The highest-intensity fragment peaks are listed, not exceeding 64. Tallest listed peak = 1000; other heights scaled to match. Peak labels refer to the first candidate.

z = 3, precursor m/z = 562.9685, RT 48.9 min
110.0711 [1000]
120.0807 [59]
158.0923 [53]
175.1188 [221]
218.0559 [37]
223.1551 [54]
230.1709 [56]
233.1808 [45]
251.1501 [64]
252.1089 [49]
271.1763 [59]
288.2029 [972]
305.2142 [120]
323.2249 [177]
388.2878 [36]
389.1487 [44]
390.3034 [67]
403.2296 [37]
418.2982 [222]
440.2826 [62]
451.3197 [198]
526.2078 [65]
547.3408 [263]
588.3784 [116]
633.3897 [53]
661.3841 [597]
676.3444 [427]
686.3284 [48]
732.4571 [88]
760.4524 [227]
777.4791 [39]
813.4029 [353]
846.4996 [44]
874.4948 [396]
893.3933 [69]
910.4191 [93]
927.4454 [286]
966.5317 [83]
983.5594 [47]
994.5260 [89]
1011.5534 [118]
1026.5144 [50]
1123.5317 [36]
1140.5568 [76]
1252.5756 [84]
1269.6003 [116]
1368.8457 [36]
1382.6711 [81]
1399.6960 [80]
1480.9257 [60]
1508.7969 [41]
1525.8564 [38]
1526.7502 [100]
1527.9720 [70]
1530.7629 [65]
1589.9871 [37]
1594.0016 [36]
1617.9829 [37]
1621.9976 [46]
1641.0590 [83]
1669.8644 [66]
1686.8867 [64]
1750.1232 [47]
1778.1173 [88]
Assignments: imm. H 110.07; y1-17 158.09; y1 175.12; HL-28 internal 223.16; HL internal 251.15; NH internal 252.11; y2-17 271.18; y2 288.20; whole tag 305.21; LC(cam)D internal 389.15; a1 390.30; y3 403.23; b1 418.30; HLC(cam)D internal 526.21; b2 547.34; a3 633.39; b3 661.38; y5 676.34; a4 732.46; b4 760.45; y6 813.40; a5 846.50; b5 874.49; y7-17 910.42; y7 927.45; a6 983.56; b6-17 994.53; b6 1011.55; y8 1026.51; y9-17 1123.53; y9 1140.56; y10-17 1252.58; y10 1269.60; b9-17 1382.67; b9 1399.70; parent 1686.89
Sequences that fit:
#1 (tmtpro)-IENVNHLC(cam)DLR | almost certain, 99%
Elemental formula: C65[13C]7H120N20[15N]2O22S
Theoretical neutral mass: 1685.8844 Da
Error: -0.4 ppm
Share of listed intensity explained: 78%
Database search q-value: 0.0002
Protein match: Leucine-rich repeat-containing protein 49 (Lrrc49, F7FG58)
Location: 259-269
Species: Rattus norvegicus
Residues the ladder does not order: L7-C8

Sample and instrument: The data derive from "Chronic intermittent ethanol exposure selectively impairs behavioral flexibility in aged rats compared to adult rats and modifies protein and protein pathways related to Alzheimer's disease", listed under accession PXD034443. The sample is from Rattus norvegicus. Sample details: material: hippocampus; time: aged (70 weeks old at start); tmt mix: ethanol gavage and water gavage rats; fraction: 22. Enzyme used for proteolysis: trypsin. Instrument = Q Exactive HF.